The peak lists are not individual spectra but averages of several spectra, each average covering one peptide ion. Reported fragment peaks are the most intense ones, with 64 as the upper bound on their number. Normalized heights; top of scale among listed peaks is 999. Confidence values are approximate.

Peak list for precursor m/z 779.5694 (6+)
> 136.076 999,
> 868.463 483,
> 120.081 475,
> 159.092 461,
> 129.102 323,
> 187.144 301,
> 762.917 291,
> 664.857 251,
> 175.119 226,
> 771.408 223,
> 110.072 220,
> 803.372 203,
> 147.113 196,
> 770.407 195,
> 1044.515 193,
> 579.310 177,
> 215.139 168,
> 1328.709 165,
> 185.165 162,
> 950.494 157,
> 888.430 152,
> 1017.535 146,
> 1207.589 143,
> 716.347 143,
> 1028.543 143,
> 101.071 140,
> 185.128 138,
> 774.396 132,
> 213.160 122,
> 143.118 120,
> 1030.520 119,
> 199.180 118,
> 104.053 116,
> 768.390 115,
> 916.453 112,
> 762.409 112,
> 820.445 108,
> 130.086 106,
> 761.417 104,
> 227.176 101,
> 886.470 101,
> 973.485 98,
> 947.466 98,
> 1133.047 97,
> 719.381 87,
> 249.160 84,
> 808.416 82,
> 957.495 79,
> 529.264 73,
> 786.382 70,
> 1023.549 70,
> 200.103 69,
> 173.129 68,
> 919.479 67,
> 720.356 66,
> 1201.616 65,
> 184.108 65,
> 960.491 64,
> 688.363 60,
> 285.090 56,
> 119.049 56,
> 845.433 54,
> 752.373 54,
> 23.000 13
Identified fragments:
136.076 → immonium Y
868.463 → y16^2
120.081 → immonium F
129.102 → y1-H2O
762.917 → y14^2
664.857 → y12^2
110.072 → immonium H
803.372 → b7
147.113 → y1
770.407 → y7-NH3
1044.515 → b10
579.310 → y16^3
1328.709 → y12
185.165 → int(LV-CO)
1207.589 → b11
716.347 → b6
185.128 → int(IA)
213.160 → int(LV)
104.053 → immonium M
916.453 → b8
130.086 → y1-NH3
973.485 → b9
1023.549 → y9
200.103 → int(AAG)
184.108 → y3-H2O^2
688.363 → y6
Possible peptides: {"MREIADSIGAYLFVDM(ox)AHVAGLVAAGVYPNPVPHAHVVTTTTHK": "high"}
Elemental formula: C210H327N57O60S2; Intensity explained: 55%; Stretches of unproven order: M1-D6, L12-Y28, P29-N30, P31-V32, P33-A35, H36-V38, T39-H43

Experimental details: The sample is from Escherichia coli. The method of fragmentation was HCD.